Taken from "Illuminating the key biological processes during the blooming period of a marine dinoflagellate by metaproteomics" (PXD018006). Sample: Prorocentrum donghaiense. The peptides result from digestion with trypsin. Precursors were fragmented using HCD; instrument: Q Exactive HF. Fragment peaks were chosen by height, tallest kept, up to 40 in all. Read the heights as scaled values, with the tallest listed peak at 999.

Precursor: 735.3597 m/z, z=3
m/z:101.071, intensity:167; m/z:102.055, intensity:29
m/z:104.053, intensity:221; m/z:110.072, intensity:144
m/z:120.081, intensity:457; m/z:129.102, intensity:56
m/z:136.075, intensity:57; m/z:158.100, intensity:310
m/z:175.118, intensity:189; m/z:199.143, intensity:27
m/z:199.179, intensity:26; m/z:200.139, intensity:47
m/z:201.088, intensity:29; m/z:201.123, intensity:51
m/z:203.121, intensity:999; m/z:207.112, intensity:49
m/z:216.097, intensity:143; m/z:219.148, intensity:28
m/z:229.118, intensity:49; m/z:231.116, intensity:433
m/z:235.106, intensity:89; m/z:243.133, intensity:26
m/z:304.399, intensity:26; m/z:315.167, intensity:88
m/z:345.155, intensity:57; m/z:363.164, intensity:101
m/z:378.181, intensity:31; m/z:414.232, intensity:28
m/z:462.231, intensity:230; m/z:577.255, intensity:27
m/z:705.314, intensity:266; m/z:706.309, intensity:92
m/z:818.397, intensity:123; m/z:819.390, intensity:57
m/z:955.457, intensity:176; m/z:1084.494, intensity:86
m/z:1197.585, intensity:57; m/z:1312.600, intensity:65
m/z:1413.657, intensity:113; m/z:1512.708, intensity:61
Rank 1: MVFSQVVTDLEHLGSDLADQ, 99%
Modified residues: none
Error: +4.8 ppm
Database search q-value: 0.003
Precursor neutral mass: 2203.057 Da
Order not fixed by the main ion series: M1-V2, S4-V6, G14-Q20
Assignments:
m/z:101.071, intensity:167, assignment:imm(Q); m/z:102.055, intensity:29, assignment:imm(E)
m/z:104.053, intensity:221, assignment:imm(M); m/z:110.072, intensity:144, assignment:imm(H)
m/z:120.081, intensity:457, assignment:imm(F); m/z:129.102, intensity:56, assignment:unknown
m/z:136.075, intensity:57, assignment:unknown; m/z:158.100, intensity:310, assignment:unknown
m/z:175.118, intensity:189, assignment:unknown; m/z:199.143, intensity:27, assignment:internal VV
m/z:199.179, intensity:26, assignment:unknown; m/z:200.139, intensity:47, assignment:unknown
m/z:201.088, intensity:29, assignment:unknown; m/z:201.123, intensity:51, assignment:internal VT
m/z:203.121, intensity:999, assignment:a2; m/z:207.112, intensity:49, assignment:unknown
m/z:216.097, intensity:143, assignment:internal SQ; m/z:219.148, intensity:28, assignment:unknown
m/z:229.118, intensity:49, assignment:internal DL; m/z:231.116, intensity:433, assignment:b2
m/z:235.106, intensity:89, assignment:unknown; m/z:243.133, intensity:26, assignment:internal LE
m/z:304.399, intensity:26, assignment:unknown; m/z:315.167, intensity:88, assignment:internal SQV
m/z:345.155, intensity:57, assignment:unknown; m/z:363.164, intensity:101, assignment:unknown
m/z:378.181, intensity:31, assignment:b3; m/z:414.232, intensity:28, assignment:unknown
m/z:462.231, intensity:230, assignment:unknown; m/z:577.255, intensity:27, assignment:unknown
m/z:705.314, intensity:266, assignment:y7; m/z:706.309, intensity:92, assignment:unknown
m/z:818.397, intensity:123, assignment:y8; m/z:819.390, intensity:57, assignment:unknown
m/z:955.457, intensity:176, assignment:y9; m/z:1084.494, intensity:86, assignment:y10
m/z:1197.585, intensity:57, assignment:y11; m/z:1312.600, intensity:65, assignment:y12
m/z:1413.657, intensity:113, assignment:y13; m/z:1512.708, intensity:61, assignment:y14